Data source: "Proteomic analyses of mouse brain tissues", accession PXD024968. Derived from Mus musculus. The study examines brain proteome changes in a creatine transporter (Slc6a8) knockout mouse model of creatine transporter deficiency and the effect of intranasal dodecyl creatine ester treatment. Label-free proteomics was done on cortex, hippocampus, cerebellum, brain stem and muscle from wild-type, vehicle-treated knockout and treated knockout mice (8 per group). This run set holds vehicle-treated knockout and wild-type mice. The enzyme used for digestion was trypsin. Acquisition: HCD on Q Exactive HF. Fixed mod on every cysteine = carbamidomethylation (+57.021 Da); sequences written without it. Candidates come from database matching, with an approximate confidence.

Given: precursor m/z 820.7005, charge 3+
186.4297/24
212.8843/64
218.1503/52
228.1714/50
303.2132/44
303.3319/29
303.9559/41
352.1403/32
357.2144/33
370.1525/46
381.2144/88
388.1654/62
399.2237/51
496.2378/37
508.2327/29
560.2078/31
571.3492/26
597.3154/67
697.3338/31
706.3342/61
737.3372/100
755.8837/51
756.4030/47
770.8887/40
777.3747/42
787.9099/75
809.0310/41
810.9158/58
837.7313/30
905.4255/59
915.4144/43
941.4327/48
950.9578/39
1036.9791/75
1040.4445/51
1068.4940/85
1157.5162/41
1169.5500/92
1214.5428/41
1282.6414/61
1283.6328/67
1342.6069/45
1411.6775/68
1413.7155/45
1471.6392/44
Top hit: YSHGDSTKLEESNASSRDDYAK
Conf.: probable
Modifications: none; Calculated mass: 2459.0837 Da; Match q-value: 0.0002; Neutral mass: 2459.080 Da; Order not shown by the fragments: Y1-S2, G4-D5, S6-L9, E11-A14, S15-D18
Peak annotations:
m/z 218.15: y2
m/z 370.15: b3-H2O
m/z 381.21: y3
m/z 388.17: b3
m/z 496.24: y4
m/z 560.21: b5
m/z 737.34: y20+++
m/z 941.43: y8
m/z 950.96: y17++
m/z 1036.98: y19++
m/z 1040.44: b19++
m/z 1157.52: b21++
m/z 1342.61: y12
m/z 1471.64: y13
Probably co-isolated: VKELTYQTEEDRK/2 at m/z 819.92, with b2 228.17, y2 303.21, b3 357.21, b5 571.35, y6 777.37, y8 1068.49, y9 1169.55, y10 1282.64, y11 1411.68